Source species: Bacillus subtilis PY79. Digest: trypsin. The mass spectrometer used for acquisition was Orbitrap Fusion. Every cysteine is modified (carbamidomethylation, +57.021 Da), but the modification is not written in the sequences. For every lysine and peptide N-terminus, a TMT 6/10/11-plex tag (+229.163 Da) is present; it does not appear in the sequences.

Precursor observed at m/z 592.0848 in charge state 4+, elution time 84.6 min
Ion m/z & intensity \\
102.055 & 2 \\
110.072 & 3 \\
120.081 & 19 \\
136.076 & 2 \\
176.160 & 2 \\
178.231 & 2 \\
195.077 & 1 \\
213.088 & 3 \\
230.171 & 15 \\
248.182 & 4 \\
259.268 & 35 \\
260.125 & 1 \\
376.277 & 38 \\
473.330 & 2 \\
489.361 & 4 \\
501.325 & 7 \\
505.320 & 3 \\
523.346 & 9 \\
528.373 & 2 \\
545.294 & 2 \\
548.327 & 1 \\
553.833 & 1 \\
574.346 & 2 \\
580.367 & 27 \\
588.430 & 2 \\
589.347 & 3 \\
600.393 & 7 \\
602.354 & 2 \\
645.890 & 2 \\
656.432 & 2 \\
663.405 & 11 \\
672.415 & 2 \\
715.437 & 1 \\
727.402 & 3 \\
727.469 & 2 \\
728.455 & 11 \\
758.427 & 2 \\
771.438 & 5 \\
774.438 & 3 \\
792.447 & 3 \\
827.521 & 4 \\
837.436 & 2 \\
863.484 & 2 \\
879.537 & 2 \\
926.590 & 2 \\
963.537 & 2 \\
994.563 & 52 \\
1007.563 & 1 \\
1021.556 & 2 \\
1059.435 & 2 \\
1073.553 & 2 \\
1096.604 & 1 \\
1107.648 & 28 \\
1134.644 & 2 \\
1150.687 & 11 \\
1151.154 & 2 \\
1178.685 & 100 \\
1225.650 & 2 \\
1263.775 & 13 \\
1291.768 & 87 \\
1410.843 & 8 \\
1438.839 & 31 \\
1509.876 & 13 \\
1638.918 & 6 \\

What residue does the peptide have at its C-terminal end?
Lysine, written K.

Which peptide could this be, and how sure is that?
YKEDIALFAEM[Oxidation]GFK (prob. 0.99)

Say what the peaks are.
imm E (102.055), imm F (120.081), imm Y (136.076), tag ion (230.171), y1 (376.277), y2 (523.346), y3 (580.367), y4-CH4SO (663.405), y4 (727.402), y5-CH4SO (792.447), y6-CH4SO (863.484), b3 (879.537), b4 (994.563), b5 (1107.648), a6 (1150.687), b6 (1178.685), a7 (1263.775), b7 (1291.768), a8 (1410.843), b8 (1438.839), b9 (1509.876), b10 (1638.918)

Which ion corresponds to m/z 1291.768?
m/z: 1291.768 | Ion: b7 | Description: the first 7 residues (YKEDIAL), charge 1+

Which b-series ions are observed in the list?
b3, b4, b5, b6, b7, b8, b9 and b10.

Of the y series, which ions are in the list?
y1, y2, y3 and y4.

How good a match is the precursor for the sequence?
Against the calculated m/z of 592.0825, the error is +3.9 ppm.